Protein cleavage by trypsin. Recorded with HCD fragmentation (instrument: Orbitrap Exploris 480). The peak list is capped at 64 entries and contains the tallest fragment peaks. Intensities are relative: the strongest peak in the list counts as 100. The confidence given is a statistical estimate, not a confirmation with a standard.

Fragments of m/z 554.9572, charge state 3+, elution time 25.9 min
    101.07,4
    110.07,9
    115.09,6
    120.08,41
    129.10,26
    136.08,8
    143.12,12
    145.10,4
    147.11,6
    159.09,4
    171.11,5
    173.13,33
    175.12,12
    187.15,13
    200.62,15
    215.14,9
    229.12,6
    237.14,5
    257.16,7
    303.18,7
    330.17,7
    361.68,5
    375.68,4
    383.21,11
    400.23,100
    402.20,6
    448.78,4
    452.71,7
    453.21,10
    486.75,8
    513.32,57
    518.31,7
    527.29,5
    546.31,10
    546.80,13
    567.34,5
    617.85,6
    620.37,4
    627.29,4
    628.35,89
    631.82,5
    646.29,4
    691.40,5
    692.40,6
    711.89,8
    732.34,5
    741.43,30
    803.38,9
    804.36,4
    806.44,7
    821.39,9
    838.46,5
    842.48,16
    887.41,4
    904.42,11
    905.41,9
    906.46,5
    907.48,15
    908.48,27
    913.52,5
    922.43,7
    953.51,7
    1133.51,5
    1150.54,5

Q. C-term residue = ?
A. That is arginine (R).

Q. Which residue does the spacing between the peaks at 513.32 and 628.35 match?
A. A gap of 115.03 fits aspartate (D), residue mass 115.03.

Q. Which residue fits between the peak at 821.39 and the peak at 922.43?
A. Spacing 101.04 -> threonine (T), residue mass 101.05.

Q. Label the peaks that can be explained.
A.
* 175.12 = y1
* 303.18 = y3
* 400.23 = y4
* 200.62 = y4++
* 513.32 = y5
* 628.35 = y6
* 741.43 = y7
* 842.48 = y8
* 913.52 = y9
* 257.16 = b2
* 375.68 = b7++
* 821.39 = b8
* 922.43 = b9
* 1150.54 = b11
* 383.21 = y4-NH3
* 646.29 = b6-NH3
* 732.34 = b7-H2O
* 803.38 = b8-H2O
* 804.36 = b8-NH3
* 402.20 = b8-H2O++
* 904.42 = b9-H2O
* 905.41 = b9-NH3
* 452.71 = b9-H2O++
* 453.21 = b9-NH3++
* 1133.51 = b11-NH3
* 101.07 = a1
* 187.15 = internal TL-CO
* 215.14 = internal TL
* 229.12 = internal LD
* 330.17 = internal TLD
* 120.08 = F immonium

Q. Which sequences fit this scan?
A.
* QKDGSFSATLDLPAGR, 0.99

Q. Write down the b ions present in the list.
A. b2, b7, b8, b9 and b11.

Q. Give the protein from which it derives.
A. Glycoside hydrolase (C3Y92_03655, A0A4P6HIM4, Solidesulfovibrio carbinolicus), residues 50 to 65.

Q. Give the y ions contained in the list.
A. y1, y3, y4, y5, y6, y7, y8 and y9.